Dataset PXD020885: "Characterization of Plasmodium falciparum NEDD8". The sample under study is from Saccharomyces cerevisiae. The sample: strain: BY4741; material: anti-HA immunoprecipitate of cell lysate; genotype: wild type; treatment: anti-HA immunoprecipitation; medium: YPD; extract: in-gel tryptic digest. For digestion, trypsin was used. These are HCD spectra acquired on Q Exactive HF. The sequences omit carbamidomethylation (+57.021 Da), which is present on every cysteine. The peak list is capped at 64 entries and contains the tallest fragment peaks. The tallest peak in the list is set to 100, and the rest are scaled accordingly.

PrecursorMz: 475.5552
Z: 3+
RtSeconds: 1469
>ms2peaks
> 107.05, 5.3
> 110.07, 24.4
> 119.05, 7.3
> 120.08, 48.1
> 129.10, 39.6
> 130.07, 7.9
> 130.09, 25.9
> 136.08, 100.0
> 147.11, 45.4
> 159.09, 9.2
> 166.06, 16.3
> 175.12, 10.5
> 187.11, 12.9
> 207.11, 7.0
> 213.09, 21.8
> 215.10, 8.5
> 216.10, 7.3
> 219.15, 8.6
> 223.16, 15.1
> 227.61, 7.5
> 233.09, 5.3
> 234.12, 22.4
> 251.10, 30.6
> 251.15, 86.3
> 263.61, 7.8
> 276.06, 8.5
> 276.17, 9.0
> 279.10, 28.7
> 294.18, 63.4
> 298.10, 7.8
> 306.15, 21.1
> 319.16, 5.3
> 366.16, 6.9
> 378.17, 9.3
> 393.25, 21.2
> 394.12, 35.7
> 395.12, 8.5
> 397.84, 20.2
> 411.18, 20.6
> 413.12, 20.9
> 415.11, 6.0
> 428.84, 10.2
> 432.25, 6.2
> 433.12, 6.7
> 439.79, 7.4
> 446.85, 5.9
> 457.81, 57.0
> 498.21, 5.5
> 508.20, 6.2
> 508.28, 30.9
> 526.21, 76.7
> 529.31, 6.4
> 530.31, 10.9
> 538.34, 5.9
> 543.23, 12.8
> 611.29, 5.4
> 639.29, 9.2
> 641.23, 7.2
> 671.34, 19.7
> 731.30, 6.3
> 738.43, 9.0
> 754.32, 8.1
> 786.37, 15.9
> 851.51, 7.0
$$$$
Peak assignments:
y1+ 147.11
y2+ 294.18
y3+ 393.25
y4+ 508.28
y5+ 671.34
y6+ 786.37
b2+ 251.15
b3+ 411.18
b4+ 526.21
b4++ 263.61
b5+ 639.29
b6+ 754.32
y1-H2O+ 129.10
y1-NH3+ 130.09
y2-H2O+ 276.17
b4-H2O+ 508.20
a2+ 223.16
a4+ 498.21
a5+ 611.29
int(DV-CO) 187.11
int(DV) 215.10
int(DY-CO) 251.10
int(CD) 276.06
int(DY) 279.10
int(HC) 298.10
int(YDV) 378.17
int(DYD) 394.12
int(HCD) 413.12
immonium H 110.07
immonium F 120.08
immonium Y 136.08
Interpretation: LHCDIDYDVFK
Conf.: very high
Elemental formula: C64H93N15O20S
Mass error: -0.3 ppm
Bonds covered: 9 of 10
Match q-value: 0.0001
Source protein: Alpha-1,2 mannosyltransferase KTR1 (KTR1, P27810)
Residues: 203-213
Precursor neutral mass: 1423.644 Da
Residues the ladder does not order: L1-H2